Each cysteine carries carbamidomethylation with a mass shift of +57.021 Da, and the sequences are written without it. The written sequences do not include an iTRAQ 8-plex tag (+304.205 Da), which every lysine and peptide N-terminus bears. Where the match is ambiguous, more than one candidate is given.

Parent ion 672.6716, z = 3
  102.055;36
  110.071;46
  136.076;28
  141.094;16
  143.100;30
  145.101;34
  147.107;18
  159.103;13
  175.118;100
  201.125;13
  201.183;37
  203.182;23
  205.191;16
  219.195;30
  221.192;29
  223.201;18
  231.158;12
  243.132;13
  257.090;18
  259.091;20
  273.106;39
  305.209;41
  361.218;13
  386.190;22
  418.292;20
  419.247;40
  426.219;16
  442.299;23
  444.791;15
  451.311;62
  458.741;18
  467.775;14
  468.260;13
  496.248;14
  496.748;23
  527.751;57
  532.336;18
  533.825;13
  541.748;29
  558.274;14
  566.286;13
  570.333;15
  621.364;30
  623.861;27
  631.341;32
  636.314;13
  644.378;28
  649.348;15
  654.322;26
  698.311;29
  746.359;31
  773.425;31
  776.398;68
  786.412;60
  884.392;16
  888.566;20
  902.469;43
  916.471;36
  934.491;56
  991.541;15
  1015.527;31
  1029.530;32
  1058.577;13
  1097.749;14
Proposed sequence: RCETACPTDFLSVR
Est. probability: 90%
Formula: C77[13C]7H138N25[15N]O27S2
Calculated mass: 2014.9871 Da
Error: +2.9 ppm
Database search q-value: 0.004
Order not shown by the fragments: C2-T4, A5-C6, P7-D9, F10-L11, S12-V13
Peak assignments: [(175.118, "y1"), (934.491, "y8"), (305.209, "tag ion"), (102.055, "immonium E"), (916.471, "y8-H2O"), (621.364, "y5"), (698.311, "b9²⁺"), (541.748, "b6²⁺"), (458.741, "y8-H2O²⁺"), (426.219, "b4²⁺"), (361.218, "y3"), (231.158, "b1²⁺")]

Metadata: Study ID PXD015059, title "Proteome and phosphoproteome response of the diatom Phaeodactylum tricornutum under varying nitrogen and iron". Sample: Phaeodactylum tricornutum. Conditions of this sample: material: cells. Enzymatic digestion was performed using trypsin. Recorded on LTQ Orbitrap Velos.